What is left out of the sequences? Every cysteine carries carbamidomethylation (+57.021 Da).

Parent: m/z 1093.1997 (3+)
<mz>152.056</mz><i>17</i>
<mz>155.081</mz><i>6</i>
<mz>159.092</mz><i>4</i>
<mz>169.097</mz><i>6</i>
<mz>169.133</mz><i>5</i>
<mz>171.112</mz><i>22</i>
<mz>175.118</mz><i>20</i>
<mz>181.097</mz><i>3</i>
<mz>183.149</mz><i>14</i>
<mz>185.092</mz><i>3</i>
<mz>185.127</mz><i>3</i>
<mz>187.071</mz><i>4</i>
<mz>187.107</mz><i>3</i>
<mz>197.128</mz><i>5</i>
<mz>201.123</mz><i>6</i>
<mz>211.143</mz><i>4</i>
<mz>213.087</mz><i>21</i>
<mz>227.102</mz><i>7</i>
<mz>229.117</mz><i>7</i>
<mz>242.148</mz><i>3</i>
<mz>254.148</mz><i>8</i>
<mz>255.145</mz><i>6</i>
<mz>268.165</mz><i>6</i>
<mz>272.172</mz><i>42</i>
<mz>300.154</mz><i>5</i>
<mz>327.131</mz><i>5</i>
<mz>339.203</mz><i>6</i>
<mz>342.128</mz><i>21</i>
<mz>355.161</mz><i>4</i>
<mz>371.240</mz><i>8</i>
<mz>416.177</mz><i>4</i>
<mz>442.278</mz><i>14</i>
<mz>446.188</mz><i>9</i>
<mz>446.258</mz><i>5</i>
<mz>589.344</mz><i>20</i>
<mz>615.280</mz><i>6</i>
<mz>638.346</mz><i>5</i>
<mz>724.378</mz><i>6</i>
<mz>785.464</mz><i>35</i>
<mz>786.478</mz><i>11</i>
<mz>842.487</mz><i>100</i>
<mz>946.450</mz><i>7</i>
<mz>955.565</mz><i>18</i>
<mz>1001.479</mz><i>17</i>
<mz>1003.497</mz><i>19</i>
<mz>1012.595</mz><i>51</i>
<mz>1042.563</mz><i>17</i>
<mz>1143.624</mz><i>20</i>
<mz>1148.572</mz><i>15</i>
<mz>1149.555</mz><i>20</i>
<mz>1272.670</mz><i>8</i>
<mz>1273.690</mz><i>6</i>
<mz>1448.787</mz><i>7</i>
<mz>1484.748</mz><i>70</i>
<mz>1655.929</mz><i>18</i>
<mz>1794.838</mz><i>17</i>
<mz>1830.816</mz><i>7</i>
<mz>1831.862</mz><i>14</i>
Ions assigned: 175.118 [y_1] | 272.172 [y_2] | 371.240 [y_3] | 442.278 [y_4] | 589.344 [y_5] | 785.464 [y_7] | 842.487 [y_8] | 955.565 [y_9] | 1012.595 [y_10] | 1143.624 [y_11] | 1272.670 [y_12] | 1484.748 [y_14] | 171.112 [b_2] | 300.154 [b_3] | 638.346 [b_7] | 724.378 [b_14^2] | 255.145 [y_2-NH3] | 155.081 [GP internal] | 169.133 [PV-CO internal] | 183.149 [PL-CO internal] | 185.092 [PD-CO internal] | 197.128 [PV internal] | 211.143 [PL internal] | 213.087 [PD internal] | 227.102 [EP internal] | 242.148 [LGA internal] | 254.148 [GPV internal] | 268.165 [PLG internal] | 339.203 [PLGA internal] | 342.128 [EPD internal]
Top hit: GLEPLGAFKGFCVAGCEPDEMGIGPVFAVPR
Estimated confidence: high, 99%
Cleavages seen: 16 of 30 | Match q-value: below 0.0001 | Protein's organism: Ruegeria pomeroyi | Neutral mass: 3276.577 Da

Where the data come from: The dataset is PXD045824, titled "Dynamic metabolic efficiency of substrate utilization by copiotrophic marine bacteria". Species listed for the study: Alteromonas macleodii and Ruegeria pomeroyi DSS-3. Sample conditions: strain: DSS-3; material: cells; medium: glucose + acetate. The enzyme used for digestion was trypsin. The instrument in this experiment was Orbitrap Fusion.